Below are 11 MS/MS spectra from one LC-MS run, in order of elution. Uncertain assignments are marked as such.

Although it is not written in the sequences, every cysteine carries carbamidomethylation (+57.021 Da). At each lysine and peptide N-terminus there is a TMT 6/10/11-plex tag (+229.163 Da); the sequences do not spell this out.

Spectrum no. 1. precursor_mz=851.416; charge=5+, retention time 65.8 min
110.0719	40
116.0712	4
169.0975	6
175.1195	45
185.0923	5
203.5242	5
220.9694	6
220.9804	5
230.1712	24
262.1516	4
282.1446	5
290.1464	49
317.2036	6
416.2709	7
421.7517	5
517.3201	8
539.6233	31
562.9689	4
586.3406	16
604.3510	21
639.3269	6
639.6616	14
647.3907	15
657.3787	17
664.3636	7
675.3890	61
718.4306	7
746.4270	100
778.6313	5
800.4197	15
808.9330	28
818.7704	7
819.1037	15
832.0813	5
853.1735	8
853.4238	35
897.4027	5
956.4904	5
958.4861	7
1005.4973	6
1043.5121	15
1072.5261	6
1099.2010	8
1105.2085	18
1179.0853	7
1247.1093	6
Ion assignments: 110.0719: immonium H | 169.0975: int AP | 175.1195: y1 | 185.0923: int PS | 230.1712: whole tag | 290.1464: y2 | 317.2036: b1 | 416.2709: b2 | 517.3201: b3 | 539.6233: y13^3 | 586.3406: b4-H2O | 604.3510: b4 | 639.3269: y16^3 | 639.6616: y16^3 iso1 | 647.3907: a5 | 657.3787: b5-H2O | 675.3890: b5 | 718.4306: a6 | 746.4270: b6 | 800.4197: y13-NH3^2 | 808.9330: y13^2 | 958.4861: y16^2 | 1179.0853: y20-NH3^2 | 1247.1093: y21-H2O^2
Sequence: SVTSAAPPS(ph)PATTHQHSLEEPSN(deam)GIRESAPSGKDDR
How sure: very likely
Elemental formula: C169[13C]8H285N50[15N]2O67P | Monoisotopic mass: 4252.0439 Da | Cleavages seen: 10 of 35 | Observed mass: 4252.044 Da

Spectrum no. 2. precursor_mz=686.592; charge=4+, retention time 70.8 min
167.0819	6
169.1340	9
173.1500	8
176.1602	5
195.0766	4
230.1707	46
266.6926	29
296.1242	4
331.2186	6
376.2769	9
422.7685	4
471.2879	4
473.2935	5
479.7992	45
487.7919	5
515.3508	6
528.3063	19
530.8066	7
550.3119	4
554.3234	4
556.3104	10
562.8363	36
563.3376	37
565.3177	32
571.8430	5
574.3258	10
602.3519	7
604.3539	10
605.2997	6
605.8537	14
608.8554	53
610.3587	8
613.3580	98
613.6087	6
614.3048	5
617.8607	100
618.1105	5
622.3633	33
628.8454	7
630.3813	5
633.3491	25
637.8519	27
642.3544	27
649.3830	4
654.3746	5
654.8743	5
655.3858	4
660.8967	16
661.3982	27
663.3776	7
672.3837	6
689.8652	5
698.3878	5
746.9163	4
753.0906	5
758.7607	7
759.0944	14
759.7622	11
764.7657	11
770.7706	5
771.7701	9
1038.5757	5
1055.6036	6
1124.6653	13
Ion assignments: 230.1707: whole tag | 266.6926: y2^2 | 331.2186: b1 | 376.2769: y1 | 422.7685: b4-H3PO4^2 | 471.2879: y6-NH3^2 | 479.7992: y6^2 | 515.3508: y2-NH3 | 530.8066: b6-H3PO4^2 | 562.8363: y8-H3PO4^2 | 563.3376: y8-H3PO4^2 iso1 | 614.3048: b7-H3PO4^2 | 630.3813: y3-NH3 | 660.8967: y10-H3PO4^2 | 1124.6653: y8-H3PO4
Sequence: TS(ph)SKESS(ph)PVPS(ph)PTLDRK
How sure: toss-up
Runners-up: TSS(ph)KESS(ph)PVPS(ph)PTLDRK - long shot
The fragments leave the site open.
Observed mass: 2742.339 Da

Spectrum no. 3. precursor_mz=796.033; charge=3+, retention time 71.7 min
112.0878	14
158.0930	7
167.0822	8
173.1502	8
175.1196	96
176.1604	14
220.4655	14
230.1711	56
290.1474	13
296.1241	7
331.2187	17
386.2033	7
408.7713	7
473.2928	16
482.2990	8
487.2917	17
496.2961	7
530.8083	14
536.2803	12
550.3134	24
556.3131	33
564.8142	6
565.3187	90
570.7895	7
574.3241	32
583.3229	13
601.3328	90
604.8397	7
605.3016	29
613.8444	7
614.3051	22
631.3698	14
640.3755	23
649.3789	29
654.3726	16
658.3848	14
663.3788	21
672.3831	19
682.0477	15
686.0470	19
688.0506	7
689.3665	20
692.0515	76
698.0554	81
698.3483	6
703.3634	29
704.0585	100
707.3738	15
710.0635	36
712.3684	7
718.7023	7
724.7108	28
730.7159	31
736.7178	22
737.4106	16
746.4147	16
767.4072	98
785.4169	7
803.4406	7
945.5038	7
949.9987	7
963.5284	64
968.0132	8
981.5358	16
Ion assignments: 112.0878: immonium R-NH3 | 158.0930: y1-NH3 | 175.1196: y1 | 230.1711: whole tag | 290.1474: y2 | 331.2187: b1 | 386.2033: y3-NH3 | 487.2917: b5-H3PO4^2 | 530.8083: b6-H3PO4^2 | 536.2803: b5^2 | 570.7895: b6-H2O^2 | 583.3229: y5-H2O | 601.3328: y5 | 614.3051: b7-H3PO4^2 | 712.3684: b9-H3PO4^2 | 767.4072: y7-H3PO4 | 963.5284: y9-H3PO4
Sequence: TS(ph)SKESS(ph)PVPS(ph)PTLDR
How sure: toss-up
Runners-up: TSS(ph)KESS(ph)PVPS(ph)PTLDR - long shot; TS(ph)SKES(ph)SPVPS(ph)PTLDR - long shot; TSS(ph)KES(ph)SPVPS(ph)PTLDR - long shot
The fragments leave the site open.
Observed mass: 2385.077 Da

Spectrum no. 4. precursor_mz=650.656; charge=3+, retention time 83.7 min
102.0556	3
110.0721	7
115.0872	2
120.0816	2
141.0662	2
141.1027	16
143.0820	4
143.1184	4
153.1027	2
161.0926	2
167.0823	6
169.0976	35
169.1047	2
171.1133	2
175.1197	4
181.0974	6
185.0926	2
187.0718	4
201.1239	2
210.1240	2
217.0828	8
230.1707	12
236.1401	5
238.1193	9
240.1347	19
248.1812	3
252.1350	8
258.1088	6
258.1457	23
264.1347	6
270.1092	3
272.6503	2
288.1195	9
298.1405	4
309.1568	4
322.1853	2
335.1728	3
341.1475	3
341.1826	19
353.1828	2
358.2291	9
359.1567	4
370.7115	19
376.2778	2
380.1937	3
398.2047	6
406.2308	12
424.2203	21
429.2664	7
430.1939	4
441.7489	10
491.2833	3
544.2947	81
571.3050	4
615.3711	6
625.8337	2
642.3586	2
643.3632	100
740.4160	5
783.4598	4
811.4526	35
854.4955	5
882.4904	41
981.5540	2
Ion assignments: 141.1027: int PA-CO | 143.0820: y2-H2O | 143.1184: int AV-CO | 161.0926: y2 | 169.0976: int PA | 171.1133: int AV | 187.0718: int AD | 201.1239: int VT | 217.0828: int TD | 230.1707: whole tag | 240.1347: y3-H2O | 258.1088: int DAA | 258.1457: y3 | 270.1092: int TDA-H2O | 288.1195: int TDA | 341.1826: y4-H3PO4 | 358.2291: b1 | 359.1567: int TDAA | 429.2664: b2 | 544.2947: b3 | 615.3711: a4 | 643.3632: b4 | 740.4160: b5 | 783.4598: a6 | 811.4526: b6 | 854.4955: a7 | 882.4904: b7 | 981.5540: b8
Sequence: QADVPAAVTDAAATT(ph)PAA
How sure: toss-up
Runners-up: QADVPAAVT(ph)DAAATTPAA - toss-up
The fragments leave the site open.
Observed mass: 1948.946 Da

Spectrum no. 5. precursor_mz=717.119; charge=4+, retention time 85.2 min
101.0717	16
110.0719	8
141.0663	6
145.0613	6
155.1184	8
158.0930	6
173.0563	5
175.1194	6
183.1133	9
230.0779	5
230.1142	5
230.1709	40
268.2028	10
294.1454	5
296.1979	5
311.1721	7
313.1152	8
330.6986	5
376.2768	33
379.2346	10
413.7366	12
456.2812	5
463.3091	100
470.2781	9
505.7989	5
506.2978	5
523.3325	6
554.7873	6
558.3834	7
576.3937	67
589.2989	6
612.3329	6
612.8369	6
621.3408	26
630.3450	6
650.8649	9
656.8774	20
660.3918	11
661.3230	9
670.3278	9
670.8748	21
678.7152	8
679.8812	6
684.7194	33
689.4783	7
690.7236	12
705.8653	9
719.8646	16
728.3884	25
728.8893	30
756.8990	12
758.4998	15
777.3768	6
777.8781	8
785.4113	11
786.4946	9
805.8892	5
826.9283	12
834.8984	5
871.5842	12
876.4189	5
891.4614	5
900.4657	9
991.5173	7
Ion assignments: 101.0717: immonium Q | 110.0719: immonium H | 145.0613: int SG | 173.0563: int N(deam)G | 230.0779: int N(deam)GG | 230.1709: whole tag | 330.6986: b3^2 | 376.2768: y1 | 413.7366: b5-H3PO4^2 | 463.3091: y2 | 470.2781: b6-H3PO4^2 | 505.7989: b7-H3PO4^2 | 506.2978: b7-H3PO4^2 iso1 | 523.3325: b2 | 554.7873: b7^2 | 558.3834: y3-H2O | 576.3937: y3 | 589.2989: b8-H2O^2 | 621.3408: b10-H3PO4^2 | 660.3918: b3 | 661.3230: b10-H2O^2 | 670.3278: b10^2 | 670.8748: b11-H3PO4^2 | 689.4783: y4 | 705.8653: y11-NH3^2 | 719.8646: b11^2 | 728.3884: b12-H3PO4^2 | 728.8893: b12-H3PO4^2 iso1 | 756.8990: b13-H3PO4^2 | 758.4998: y5-H2O | 777.3768: b12^2 | 777.8781: b12^2 iso1 | 785.4113: b14-H3PO4^2 | 805.8892: b13^2 | 826.9283: y14-H2O^2 | 871.5842: y6-H2O
Sequence: HRHPS(ph)LASSGVN(deam)GGT(ph)QLSILSK
How sure: very likely
Elemental formula: C111[13C]8H201N33[15N]2O42P2 | Monoisotopic mass: 2864.4353 Da | Cleavages seen: 11 of 21 | Observed mass: 2864.447 Da

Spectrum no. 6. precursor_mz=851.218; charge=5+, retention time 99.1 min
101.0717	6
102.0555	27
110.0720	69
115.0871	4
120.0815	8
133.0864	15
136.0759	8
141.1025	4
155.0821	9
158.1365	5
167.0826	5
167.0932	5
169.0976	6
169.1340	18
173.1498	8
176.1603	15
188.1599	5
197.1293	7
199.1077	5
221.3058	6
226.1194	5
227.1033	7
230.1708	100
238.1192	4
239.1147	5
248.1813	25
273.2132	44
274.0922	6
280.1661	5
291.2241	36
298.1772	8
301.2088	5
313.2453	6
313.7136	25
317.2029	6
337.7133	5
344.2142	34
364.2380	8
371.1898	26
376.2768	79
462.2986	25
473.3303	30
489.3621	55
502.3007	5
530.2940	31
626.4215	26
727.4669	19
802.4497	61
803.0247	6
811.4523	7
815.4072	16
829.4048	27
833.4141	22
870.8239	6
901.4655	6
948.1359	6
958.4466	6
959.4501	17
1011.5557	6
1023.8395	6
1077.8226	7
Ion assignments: 102.0555: immonium E | 110.0720: immonium H | 120.0815: immonium F | 230.1708: whole tag | 280.1661: int PVT-H2O | 298.1772: int PVT | 313.7136: y3^2 | 344.2142: b1 | 364.2380: y4^2 | 376.2768: y1 | 462.2986: y6^2 | 489.3621: y2 | 502.3007: a2 | 530.2940: b2 | 626.4215: y3 | 727.4669: y4 | 829.4048: b5 | 958.4466: b6 | 959.4501: b6 iso1
Sequence: NWPSDEM(ox)PDFPKSDDSKSS(ph)S(ph)PEPVTHLK as its M+2 isotope
How sure: long shot
Runners-up: NWPSDEM(ox)PDFPKSDDS(ph)KSSS(ph)PEPVTHLK as its M+2 isotope - long shot; NWPSDEM(ox)PDFPKS(ph)DDSKSSS(ph)PEPVTHLK as its M+2 isotope - long shot; NWPSDEM(ox)PDFPKSDDSKS(ph)SS(ph)PEPVTHLK as its M+2 isotope - long shot
The fragments leave the site open.
Observed mass: 4251.054 Da (M+2 peak)

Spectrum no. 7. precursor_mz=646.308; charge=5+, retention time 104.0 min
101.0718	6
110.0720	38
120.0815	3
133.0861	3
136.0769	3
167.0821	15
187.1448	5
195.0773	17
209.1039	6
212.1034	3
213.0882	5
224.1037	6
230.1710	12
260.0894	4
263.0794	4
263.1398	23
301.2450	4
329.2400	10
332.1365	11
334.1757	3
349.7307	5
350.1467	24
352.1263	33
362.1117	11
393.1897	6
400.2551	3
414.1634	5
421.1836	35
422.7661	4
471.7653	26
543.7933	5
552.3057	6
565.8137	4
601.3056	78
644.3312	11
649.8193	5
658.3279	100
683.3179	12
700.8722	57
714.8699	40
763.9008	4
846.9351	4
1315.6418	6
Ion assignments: 101.0718: immonium Q | 110.0720: immonium H | 120.0815: immonium F | 230.1710: whole tag | 263.1398: y2 | 301.2450: a1 | 329.2400: b1 | 334.1757: y3 | 349.7307: b5^2 | 471.7653: b7^2 | 683.3179: y6
Sequence: VVGGREN(deam)GS(ph)DNLPPSPGSGDQTLPDHAPF
How sure: long shot
Runners-up: VVGGRENGSDNLPPS(ph)PGSGDQTLPDHAPF as its M+1 isotope - long shot; VVGGRENGSDNLPPSPGSGDQT(ph)LPDHAPF as its M+1 isotope - long shot; VVGGRENGSDNLPPSPGS(ph)GDQTLPDHAPF as its M+1 isotope - long shot
Observed mass: 3226.504 Da

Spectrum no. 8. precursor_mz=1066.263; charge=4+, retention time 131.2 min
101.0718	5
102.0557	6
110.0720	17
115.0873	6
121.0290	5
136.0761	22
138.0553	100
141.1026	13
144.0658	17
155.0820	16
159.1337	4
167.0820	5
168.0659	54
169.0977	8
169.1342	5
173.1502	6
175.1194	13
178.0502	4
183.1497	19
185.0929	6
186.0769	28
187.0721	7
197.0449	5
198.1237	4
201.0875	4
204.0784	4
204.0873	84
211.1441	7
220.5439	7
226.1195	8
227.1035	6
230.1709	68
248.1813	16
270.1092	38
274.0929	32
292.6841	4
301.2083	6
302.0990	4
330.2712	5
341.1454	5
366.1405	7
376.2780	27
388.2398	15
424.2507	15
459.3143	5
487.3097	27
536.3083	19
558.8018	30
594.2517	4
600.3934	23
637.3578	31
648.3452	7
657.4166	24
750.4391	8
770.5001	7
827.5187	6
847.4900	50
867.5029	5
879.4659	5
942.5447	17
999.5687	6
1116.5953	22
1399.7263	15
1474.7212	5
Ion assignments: 102.0557: immonium E | 226.1195: int APG | 230.1709: whole tag | 270.1092: int PGD | 301.2083: b1 | 302.0990: int DGE | 341.1454: int PEGG | 376.2780: y1 | 388.2398: b2 | 424.2507: y5^2 | 459.3143: a3 | 487.3097: b3 | 536.3083: y2 | 558.8018: y8^2 | 600.3934: b4 | 637.3578: y3 | 657.4166: b5 | 750.4391: y4 | 770.5001: b6 | 827.5187: b7 | 847.4900: y5 | 942.5447: b8 | 999.5687: b9 | 1116.5953: y8 | 1399.7263: b13
Sequence: ASVLGLGDGEEAAPPLRS(ph)DPEGGDS(ph)PLPAPGDPLTCK as its M+1 isotope
How sure: very likely
Elemental formula: C171[13C]8H290N44[15N]2O67P2S | Monoisotopic mass: 4260.0104 Da | Cleavages seen: 16 of 36 | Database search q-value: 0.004 | Observed mass: 4261.023 Da (M+1 peak)

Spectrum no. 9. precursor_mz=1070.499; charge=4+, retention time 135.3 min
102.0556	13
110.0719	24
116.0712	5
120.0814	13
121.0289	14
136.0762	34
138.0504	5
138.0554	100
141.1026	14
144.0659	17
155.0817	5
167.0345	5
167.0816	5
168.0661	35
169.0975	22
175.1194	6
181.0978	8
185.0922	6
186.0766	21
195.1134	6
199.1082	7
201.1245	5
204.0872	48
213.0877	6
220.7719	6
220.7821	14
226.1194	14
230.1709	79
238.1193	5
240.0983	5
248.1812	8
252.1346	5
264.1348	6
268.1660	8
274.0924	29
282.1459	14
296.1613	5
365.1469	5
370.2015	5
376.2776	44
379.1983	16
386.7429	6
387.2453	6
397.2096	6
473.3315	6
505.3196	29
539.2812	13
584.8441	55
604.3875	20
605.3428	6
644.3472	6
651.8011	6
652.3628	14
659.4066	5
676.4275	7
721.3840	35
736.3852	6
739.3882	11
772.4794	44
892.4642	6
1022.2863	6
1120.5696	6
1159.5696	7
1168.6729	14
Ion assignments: 102.0556: immonium E | 110.0719: immonium H | 136.0762: immonium Y | 230.1709: whole tag | 268.1660: int PAV | 296.1613: int PPT | 370.2015: b5^2 | 376.2776: y1 | 386.7429: y5^2 | 387.2453: y5^2 iso1 | 397.2096: int PPTT | 505.3196: y2 | 539.2812: b3 | 584.8441: y9^2 | 604.3875: y3 | 651.8011: b10^2 | 652.3628: b4 | 721.3840: b5-H2O | 739.3882: b5 | 772.4794: y5 | 1168.6729: y9
Sequence: GHDLSPLAS(ph)DILTNTS(ph)GSM(ox)DEGDDYLPPTTPAVEK as its M+1 isotope
How sure: long shot
Runners-up: GHDLSPLAS(ph)DILT(ph)NTSGSM(ox)DEGDDYLPPTTPAVEK as its M+1 isotope - long shot; GHDLSPLAS(ph)DILTNTSGS(ph)M(ox)DEGDDYLPPTTPAVEK as its M+1 isotope - long shot; GHDLSPLAS(ph)DILTNT(ph)SGSM(ox)DEGDDYLPPTTPAVEK as its M+1 isotope - long shot
The fragments leave the site open.
Observed mass: 4277.967 Da (M+1 peak)

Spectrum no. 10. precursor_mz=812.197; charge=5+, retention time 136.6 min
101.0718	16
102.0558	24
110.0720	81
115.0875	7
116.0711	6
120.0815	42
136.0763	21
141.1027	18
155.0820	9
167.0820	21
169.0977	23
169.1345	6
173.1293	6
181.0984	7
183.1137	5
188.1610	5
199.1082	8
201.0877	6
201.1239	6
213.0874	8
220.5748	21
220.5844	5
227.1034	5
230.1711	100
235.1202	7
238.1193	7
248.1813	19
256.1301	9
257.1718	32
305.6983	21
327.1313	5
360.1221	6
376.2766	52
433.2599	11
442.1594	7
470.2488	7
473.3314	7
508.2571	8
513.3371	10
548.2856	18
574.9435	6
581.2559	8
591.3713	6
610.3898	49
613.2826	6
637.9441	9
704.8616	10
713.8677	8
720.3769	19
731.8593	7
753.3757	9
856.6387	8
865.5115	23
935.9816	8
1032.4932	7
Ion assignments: 102.0558: immonium E | 110.0720: immonium H | 120.0815: immonium F | 141.1027: int AP-CO | 169.0977: int AP | 173.1293: int SL-CO | 183.1137: int SL-H2O | 201.0877: int AE | 201.1239: int SL | 213.0874: int DP | 230.1711: whole tag | 235.1202: int HP | 238.1193: int PSA-H2O | 256.1301: int PSA | 257.1718: y2^2 | 305.6983: y3^2 | 327.1313: int PND | 376.2766: y1 | 433.2599: y6^2 | 442.1594: int PNDD | 513.3371: y2 | 548.2856: y8^2 | 610.3898: y3 | 704.8616: b10-H3PO4^2 | 865.5115: y6
Sequence: FRT(ph)PSELHNDNFSLSTIAEGSHPNDDPSAPHK as its M+1 isotope
How sure: long shot
Runners-up: FRTPSELHNDNFS(ph)LSTIAEGSHPNDDPSAPHK as its M+1 isotope - long shot; FRTPSELHNDNFSLS(ph)TIAEGSHPNDDPSAPHK as its M+1 isotope - long shot; FRTPSELHNDNFSLSTIAEGS(ph)HPNDDPSAPHK as its M+1 isotope - long shot
The fragments leave the site open.
Observed mass: 4055.949 Da (M+1 peak)

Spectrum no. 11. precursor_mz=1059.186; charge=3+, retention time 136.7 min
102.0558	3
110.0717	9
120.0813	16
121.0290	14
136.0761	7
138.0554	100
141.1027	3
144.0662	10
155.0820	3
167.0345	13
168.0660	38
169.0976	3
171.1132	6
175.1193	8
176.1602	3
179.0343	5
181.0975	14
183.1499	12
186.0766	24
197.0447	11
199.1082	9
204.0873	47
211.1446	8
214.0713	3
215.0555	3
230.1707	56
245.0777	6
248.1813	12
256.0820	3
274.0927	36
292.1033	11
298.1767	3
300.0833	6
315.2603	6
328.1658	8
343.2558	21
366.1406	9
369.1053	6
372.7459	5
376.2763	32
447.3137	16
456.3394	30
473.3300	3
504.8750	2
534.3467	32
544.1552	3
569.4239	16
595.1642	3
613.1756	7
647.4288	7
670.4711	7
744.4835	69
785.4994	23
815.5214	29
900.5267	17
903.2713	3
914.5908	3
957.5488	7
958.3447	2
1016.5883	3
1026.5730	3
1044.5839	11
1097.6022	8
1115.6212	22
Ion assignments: 102.0558: immonium E | 120.0813: immonium F | 230.1707: whole tag | 298.1767: int PLS | 315.2603: a1 | 343.2558: b1 | 372.7459: y5^2 | 376.2763: y1 | 447.3137: y2 | 456.3394: b2 | 534.3467: y3 | 569.4239: b3 | 647.4288: y4 | 670.4711: b4 | 744.4835: y5 | 785.4994: b5 | 815.5214: y6 | 900.5267: b6 | 914.5908: y7 | 957.5488: b7 | 1026.5730: b8-H3PO4 | 1097.6022: b9-H3PO4
Sequence: LILTDN(deam)GS(ph)APTFCSDDEDVAPLSAK
How sure: very likely
Elemental formula: C128[13C]8H218N29[15N]2O51PS | Monoisotopic mass: 3174.5085 Da | Cleavages seen: 14 of 24 | Observed mass: 3174.536 Da

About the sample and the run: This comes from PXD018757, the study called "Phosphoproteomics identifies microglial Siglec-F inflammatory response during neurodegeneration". The sample under study is from Mus musculus. Urea lysis, trypsin digestion, TMT 6/10-plex labelling, pTyr IP plus IMAC, pSer/pThr motif IP, high-pH fractionation, Fe-NTA; nanoLC-MS/MS on Q Exactive Plus/HF-X Orbitrap, HCD. Sample details: method: TMT labelled, phosphopeptide enrichment, LC-MS/MS. Proteolysis was carried out with trypsin. The experiment used HCD for fragmentation.